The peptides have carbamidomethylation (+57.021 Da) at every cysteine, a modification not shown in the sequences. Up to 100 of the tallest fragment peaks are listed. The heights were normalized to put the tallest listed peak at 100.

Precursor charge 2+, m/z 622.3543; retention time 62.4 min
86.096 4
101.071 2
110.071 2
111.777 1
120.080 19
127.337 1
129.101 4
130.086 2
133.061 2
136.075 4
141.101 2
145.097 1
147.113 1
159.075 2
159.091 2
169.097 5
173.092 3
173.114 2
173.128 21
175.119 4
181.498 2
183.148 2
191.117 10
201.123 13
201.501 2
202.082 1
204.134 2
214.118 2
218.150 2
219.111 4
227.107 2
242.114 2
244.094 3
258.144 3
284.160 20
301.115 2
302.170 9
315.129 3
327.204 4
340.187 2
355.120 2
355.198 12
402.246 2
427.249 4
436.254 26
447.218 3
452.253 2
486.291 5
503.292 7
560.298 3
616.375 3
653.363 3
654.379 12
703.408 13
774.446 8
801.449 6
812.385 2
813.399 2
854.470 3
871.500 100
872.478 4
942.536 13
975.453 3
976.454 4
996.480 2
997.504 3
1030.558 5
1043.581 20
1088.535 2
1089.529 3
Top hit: SLTAPASLTGGLR (confidence 0.99)
Formula: C53H94N16O18
Backbone bonds with an ion: 9 of 12
From protein: Selenide, water dikinase (TGME49_280560, A0A125YUJ3)
Residues: 614-626
Precursor neutral mass: 1242.694 Da
Matched peaks: 86.096 is imm(L/I), 141.101 is internal AP-CO, 145.097 is internal TA-CO, 159.075 is internal AS, 169.097 is internal AP, 173.092 is internal TA, 173.128 is a(2), 175.119 is y(1), 201.123 is b(2), 284.160 is b(3)-H2O, 302.170 is b(3), 355.198 is b(4)-H2O, 402.246 is y(4), 427.249 is y(9)-H2O 2+, 436.254 is y(9) 2+, 452.253 is b(5)-H2O, 503.292 is y(5), 616.375 is y(6), 703.408 is y(7), 774.446 is y(8), 854.470 is y(9)-NH3, 871.500 is y(9), 942.536 is y(10), 1043.581 is y(11)

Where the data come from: The sample under study is from Toxoplasma gondii ME49. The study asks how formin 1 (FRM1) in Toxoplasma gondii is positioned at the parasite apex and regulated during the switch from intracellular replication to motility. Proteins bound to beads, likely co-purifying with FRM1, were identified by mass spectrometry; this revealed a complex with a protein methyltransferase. Recorded for this sample: strain: ME49; extract: in-gel tryptic digest. The sample was digested using trypsin. Tandem mass spectra were obtained on Orbitrap Eclipse.